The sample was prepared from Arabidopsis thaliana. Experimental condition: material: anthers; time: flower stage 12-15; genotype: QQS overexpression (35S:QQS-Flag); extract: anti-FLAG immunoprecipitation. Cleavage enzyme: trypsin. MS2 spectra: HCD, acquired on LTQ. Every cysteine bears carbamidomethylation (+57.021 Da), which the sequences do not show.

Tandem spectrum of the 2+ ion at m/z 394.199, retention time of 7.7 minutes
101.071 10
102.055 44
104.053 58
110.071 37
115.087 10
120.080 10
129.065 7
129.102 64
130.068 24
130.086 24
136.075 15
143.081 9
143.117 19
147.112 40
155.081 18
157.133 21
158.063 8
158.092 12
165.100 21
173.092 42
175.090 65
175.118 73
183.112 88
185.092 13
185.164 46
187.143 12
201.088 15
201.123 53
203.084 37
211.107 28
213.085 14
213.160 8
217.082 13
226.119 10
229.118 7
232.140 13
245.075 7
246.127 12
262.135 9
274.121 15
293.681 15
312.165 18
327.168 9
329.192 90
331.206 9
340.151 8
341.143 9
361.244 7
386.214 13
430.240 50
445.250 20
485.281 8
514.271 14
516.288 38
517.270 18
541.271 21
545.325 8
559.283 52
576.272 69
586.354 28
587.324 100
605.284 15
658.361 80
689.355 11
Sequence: EVETPGR
Confidence in the match: high, 90%
Mods: none
Formula: C32H54N10O13
Theoretical neutral mass: 786.3872 Da
Backbone bonds with an ion: 5 of 6
Precursor neutral mass: 786.383 Da
Stretches of unproven order: E1-V2
Annotated peaks: 175.118 is y1; 232.140 is y2; 329.192 is y3; 430.240 is y4; 559.283 is y5; 229.118 is b2; 158.092 is y1-NH3; 312.165 is y3-NH3; 541.271 is y5-H2O; 211.107 is b2-H2O; 340.151 is b3-H2O; 102.055 is a1; 201.123 is a2